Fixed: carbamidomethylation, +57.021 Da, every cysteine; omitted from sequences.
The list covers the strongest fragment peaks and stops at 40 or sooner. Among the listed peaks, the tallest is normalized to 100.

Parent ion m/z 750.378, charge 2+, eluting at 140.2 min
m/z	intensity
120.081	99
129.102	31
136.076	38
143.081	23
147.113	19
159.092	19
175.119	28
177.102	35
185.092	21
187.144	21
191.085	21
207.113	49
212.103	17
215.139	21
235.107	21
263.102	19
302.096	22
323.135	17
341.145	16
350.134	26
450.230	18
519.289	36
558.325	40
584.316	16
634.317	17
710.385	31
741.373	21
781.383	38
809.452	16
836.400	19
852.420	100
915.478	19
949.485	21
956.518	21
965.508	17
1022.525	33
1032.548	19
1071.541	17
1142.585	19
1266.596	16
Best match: QTQADFVFLSTSR
Confidence in the match: 0.99
Chemical formula: C66H102N18O22
Share of listed intensity explained: 28%
Bonds covered: 7 of 12
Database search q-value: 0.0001
Order taken from the database: Q1-Q3, F8-L9, S10-S12
Annotation:
120.081	99	imm F
129.102	31	?
136.076	38	?
143.081	23	?
147.113	19	?
159.092	19	?
175.119	28	y1+
177.102	35	?
185.092	21	?
187.144	21	?
191.085	21	?
207.113	49	?
212.103	17	b2-H2O+
215.139	21	?
235.107	21	?
263.102	19	?
302.096	22	?
323.135	17	?
341.145	16	b3-NH3+
350.134	26	?
450.230	18	y4+
519.289	36	?
558.325	40	?
584.316	16	?
634.317	17	?
710.385	31	y6+
741.373	21	precursor-H2O++
781.383	38	?
809.452	16	y7+
836.400	19	?
852.420	100	?
915.478	19	?
949.485	21	?
956.518	21	y8+
965.508	17	?
1022.525	33	?
1032.548	19	?
1071.541	17	y9+
1142.585	19	y10+
1266.596	16	?

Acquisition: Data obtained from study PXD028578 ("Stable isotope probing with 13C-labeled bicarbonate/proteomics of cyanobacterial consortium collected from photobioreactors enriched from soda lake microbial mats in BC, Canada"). Stable isotope probing with 13C-bicarbonate combined with metaproteomics was used to follow carbon transfer from the cyanobacterium Candidatus Phormidium alkaliphilum to heterotrophic members of an alkaliphilic soda-lake consortium. Cultures from a stirred photobioreactor received 2% 13C bicarbonate under a 16:8 h light:dark cycle. Samples were taken initially and at the end of each day and night over two days. The sample: organism: cyanobacterial consortium (Candidatus Phormidium alkaliphilum with heterotrophic bacteria); material: cell pellet; treatment: 13C-bicarbonate (2% 13C); setting: stirred photobioreactor, 16:8 h light:dark. The proteins underwent trypsin digestion. Recorded with HCD fragmentation (instrument: Q Exactive).